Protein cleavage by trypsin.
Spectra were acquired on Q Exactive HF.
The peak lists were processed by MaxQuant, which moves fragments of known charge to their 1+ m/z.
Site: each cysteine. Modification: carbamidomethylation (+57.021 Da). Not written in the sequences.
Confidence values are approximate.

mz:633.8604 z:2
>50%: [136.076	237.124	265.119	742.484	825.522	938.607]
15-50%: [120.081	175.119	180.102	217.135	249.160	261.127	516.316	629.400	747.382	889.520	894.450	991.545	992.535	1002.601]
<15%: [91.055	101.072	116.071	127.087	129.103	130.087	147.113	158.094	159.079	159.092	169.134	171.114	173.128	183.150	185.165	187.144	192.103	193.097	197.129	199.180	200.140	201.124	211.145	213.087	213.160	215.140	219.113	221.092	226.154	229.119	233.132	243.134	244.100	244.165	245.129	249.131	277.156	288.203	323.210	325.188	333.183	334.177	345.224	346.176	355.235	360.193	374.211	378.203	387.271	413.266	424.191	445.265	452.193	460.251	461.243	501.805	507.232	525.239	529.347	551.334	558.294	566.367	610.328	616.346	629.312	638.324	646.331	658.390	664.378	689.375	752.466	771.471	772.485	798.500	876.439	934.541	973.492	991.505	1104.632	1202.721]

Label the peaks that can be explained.
ion	m/z
y1	175.12
y2	288.20
y3	387.27
y4	516.32
y5	629.40
y6	742.48
y7	889.52
y7++	445.27
y8	1002.60
y8++	501.81
b2	265.12
b3	378.20
b4	525.24
b5	638.32
y1-NH3	158.09
y7-CH4SO	825.52
y7-CH4SO++	413.27
y8-CH4SO	938.61
b3-H2O	360.19
b4-CH4SO	461.24
b4-H2O	507.23
a2	237.12
a5	610.33
internal VL-CO	185.17
internal EV-CO	201.12
internal VL	213.16
internal LE-CO	215.14
internal EV	229.12
internal IM(ox)-CO	233.13
internal LE	243.13
internal YI-CO	249.16
internal IM(ox)	261.13
internal YI	277.16
internal IM(ox)I	374.21
internal YIM(ox)	424.19
imm(Y)	136.08

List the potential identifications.
TYIM(ox)ILEVLR
Estimated probability: 0.99